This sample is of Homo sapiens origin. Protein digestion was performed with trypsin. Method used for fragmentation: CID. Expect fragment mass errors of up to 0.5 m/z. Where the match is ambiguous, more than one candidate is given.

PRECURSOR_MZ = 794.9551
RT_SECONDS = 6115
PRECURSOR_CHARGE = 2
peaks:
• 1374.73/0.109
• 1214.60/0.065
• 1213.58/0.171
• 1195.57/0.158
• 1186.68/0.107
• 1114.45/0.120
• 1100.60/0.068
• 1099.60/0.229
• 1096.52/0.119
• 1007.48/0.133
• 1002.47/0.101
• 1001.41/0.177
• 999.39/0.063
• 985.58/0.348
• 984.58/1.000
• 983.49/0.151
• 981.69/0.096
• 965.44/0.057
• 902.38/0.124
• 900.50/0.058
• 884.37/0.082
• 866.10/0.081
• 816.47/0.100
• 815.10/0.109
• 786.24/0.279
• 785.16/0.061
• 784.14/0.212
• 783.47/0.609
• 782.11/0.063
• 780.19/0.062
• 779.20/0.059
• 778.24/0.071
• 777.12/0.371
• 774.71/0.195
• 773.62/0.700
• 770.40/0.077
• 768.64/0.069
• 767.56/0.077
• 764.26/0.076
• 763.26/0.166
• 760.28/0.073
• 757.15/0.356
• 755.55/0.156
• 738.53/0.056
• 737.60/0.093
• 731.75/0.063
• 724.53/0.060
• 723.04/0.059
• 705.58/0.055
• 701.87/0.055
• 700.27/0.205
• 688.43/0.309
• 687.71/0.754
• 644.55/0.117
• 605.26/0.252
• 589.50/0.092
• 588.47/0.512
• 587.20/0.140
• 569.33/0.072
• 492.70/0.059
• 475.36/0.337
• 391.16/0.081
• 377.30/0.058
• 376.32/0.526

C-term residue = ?
Lysine, i.e. K.

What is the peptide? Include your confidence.
TISTSDPAEVLVK(tmt)
Match confidence: 99%
Close rivals: none

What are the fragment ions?
376.32 y1, 475.36 y2, 588.47 y3, 816.47 y5, 984.58 y7, 1099.60 y8, 1186.68 y9, 644.55 y10++, 1374.73 y11, 605.26 b6, 902.38 b9, 1001.41 b10, 1114.45 b11, 1213.58 b12, 587.20 b6-H2O, 884.37 b9-H2O, 983.49 b10-H2O, 1096.52 b11-H2O, 1195.57 b12-H2O, 687.71 y11++ or y4, 786.24 precursor-H2O++, 377.30 y1 13C, 589.50 y3 13C, 985.58 y7 13C, 1002.47 b10 13C, 1100.60 y8 13C, 1214.60 b12 13C

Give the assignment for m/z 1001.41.
The peak at m/z 1001.41 is the ion b10, which here means the first 10 residues (TISTSDPAEV), charge 1+.